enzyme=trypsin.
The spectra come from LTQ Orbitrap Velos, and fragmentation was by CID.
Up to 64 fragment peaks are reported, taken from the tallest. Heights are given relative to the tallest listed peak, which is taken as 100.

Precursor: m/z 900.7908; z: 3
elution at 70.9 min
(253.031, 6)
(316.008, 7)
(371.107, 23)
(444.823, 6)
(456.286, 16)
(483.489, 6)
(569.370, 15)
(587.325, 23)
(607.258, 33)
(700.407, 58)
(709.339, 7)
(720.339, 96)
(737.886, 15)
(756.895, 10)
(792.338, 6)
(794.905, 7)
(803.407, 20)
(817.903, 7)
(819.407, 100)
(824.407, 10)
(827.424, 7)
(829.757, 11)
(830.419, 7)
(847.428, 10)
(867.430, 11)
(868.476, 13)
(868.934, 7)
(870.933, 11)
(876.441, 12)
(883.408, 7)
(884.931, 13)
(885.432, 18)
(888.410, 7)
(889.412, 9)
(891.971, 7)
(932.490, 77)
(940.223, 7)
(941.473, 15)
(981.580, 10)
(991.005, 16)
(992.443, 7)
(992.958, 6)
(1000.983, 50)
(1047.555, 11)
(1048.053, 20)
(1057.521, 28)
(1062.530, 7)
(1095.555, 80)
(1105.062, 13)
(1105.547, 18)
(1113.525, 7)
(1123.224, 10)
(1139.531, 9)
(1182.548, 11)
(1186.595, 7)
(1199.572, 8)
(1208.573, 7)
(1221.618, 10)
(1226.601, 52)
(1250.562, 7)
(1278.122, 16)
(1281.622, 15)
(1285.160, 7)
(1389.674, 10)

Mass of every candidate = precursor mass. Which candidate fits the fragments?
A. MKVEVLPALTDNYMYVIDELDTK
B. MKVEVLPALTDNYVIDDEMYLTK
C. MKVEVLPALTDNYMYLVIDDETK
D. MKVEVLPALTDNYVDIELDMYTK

Chosen: C (MKVEVLPALTDNYMYLVIDDETK).

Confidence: confident, 99%
Fragment matches:
- 607.26: y5
- 720.34: y6
- 819.41: y7
- 932.49: y8
- 1095.56: y9
- 1226.60: y10
- 1389.67: y11
- 1000.98: y17²⁺
- 1057.52: y18²⁺
- 1285.16: y22²⁺
- 587.33: b5
- 700.41: b6
- 981.58: b9
- 737.89: b13²⁺
- 803.41: b14²⁺
- 884.93: b15²⁺
- 941.47: b16²⁺
- 991.01: b17²⁺
- 1047.56: b18²⁺
- 1105.06: b19²⁺
- 1208.57: y10-H2O
- 794.91: b14-NH3²⁺
- 885.43: b15²⁺ iso1
- 1048.05: b18²⁺ iso1